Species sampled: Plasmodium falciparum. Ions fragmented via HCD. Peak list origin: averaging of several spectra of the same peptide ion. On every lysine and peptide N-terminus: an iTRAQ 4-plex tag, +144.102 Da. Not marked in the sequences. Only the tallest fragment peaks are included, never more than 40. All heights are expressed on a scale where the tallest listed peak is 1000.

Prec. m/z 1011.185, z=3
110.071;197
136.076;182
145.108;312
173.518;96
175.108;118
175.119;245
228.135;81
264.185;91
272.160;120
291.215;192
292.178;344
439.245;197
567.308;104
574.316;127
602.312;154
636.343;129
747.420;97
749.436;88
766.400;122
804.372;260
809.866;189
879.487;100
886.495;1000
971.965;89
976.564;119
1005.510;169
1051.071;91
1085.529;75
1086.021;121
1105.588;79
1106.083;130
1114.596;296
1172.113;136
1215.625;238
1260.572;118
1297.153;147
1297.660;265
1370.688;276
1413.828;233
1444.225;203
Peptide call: FFYSDQNVDSRDPVQLNLLYVQAR
Confidence: almost certain, 99%
Other contenders: none in contention
Modified residues: only the fixed ones; Theoretical neutral mass: 3030.5321 Da; Matched intensity: 80%; Bonds covered: 13 of 23; Order not shown by the fragments: Q6-D9, S10-D12, P13-Q15, Y20-A23
Ion assignments: 175.119 y1, 636.343 y5, 749.436 y6, 976.564 y8, 1413.828 y12, 886.495 y15^2+, 1114.596 y19^2+, 1172.113 y20^2+, 1215.625 y21^2+, 1297.153 y22^2+, 1370.688 y23^2+, 292.178 b1, 439.245 b2, 602.312 b3, 804.372 b5, 1260.572 b9, 809.866 b12^2+, 971.965 b15^2+, 1085.529 b17^2+, 1105.588 y19-18^2+, 1106.083 y19-17^2+, 264.185 a1, 574.316 a3, 1005.510 precursor-17^3+, 228.135 int VQ, 136.076 immonium Y, 145.108 intact tag, 1086.021 b17^2+ isotope, 1297.660 y22^2+ isotope